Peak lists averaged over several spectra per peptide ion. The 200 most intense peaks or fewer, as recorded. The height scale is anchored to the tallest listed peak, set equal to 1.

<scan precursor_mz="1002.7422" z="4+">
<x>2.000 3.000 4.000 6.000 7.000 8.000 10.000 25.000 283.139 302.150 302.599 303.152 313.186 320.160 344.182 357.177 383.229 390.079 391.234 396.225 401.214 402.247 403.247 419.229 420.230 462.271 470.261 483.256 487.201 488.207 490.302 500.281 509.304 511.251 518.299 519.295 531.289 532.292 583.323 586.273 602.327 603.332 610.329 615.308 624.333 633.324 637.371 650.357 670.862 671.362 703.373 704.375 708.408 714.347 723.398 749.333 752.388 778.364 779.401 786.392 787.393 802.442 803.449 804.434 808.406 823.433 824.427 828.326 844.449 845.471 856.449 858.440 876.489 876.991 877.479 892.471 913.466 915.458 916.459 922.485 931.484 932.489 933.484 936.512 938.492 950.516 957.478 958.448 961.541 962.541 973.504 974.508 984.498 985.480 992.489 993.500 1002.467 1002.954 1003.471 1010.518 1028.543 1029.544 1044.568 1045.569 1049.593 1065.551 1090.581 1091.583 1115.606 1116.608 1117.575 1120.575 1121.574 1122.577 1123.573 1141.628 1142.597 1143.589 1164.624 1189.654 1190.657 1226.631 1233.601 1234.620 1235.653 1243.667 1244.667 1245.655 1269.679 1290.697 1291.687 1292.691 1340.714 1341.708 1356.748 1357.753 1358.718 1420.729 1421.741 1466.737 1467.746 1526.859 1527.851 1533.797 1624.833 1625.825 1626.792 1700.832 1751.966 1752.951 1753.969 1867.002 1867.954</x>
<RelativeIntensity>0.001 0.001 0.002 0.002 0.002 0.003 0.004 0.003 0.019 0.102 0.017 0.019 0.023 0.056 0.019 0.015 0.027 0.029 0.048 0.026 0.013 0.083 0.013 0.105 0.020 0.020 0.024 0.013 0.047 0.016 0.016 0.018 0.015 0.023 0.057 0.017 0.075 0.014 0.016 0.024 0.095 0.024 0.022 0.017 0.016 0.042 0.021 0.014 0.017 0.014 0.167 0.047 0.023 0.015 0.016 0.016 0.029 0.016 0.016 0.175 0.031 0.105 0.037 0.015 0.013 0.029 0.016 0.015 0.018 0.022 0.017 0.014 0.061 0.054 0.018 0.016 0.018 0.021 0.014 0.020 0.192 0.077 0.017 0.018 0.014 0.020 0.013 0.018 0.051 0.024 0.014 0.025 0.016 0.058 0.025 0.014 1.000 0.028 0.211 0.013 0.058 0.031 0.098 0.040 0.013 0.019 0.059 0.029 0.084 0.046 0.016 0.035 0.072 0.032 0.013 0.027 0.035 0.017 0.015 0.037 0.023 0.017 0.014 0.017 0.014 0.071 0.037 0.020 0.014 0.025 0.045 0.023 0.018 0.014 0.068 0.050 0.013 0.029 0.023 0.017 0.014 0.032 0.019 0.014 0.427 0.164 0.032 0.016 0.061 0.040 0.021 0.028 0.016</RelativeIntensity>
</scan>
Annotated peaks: 462.271 y4, 961.541 y9, 1090.581 y10, 1189.654 y11, 1466.737 y13, 1700.832 y15, 957.478 y17++, 487.201 b4, 586.273 b5, 749.333 b6, 488.207 b4 iso1, 962.541 y9 iso1, 1091.583 y10 iso1, 1190.657 y11 iso1, 1467.746 y13 iso1
Assignment: DIEEVYLN[Deamidated]GDLEHGAPN[Deamidated]ILNVSFNYVEGESLIMALK [35%]; alternatively DIEEVYLN[Deamidated]GDLEHGAPNILN[Deamidated]VSFNYVEGESLIMALK [30%]; alternatively DIEEVYLNGDLEHGAPN[Deamidated]ILN[Deamidated]VSFNYVEGESLIMALK [20%]; alternatively none of these [15%]
From protein: Cysteine desulfurase IscS (iscS, P0A6B7) | Protein's organism: Escherichia coli

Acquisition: The sample material stems from Escherichia coli. The method of fragmentation was HCD.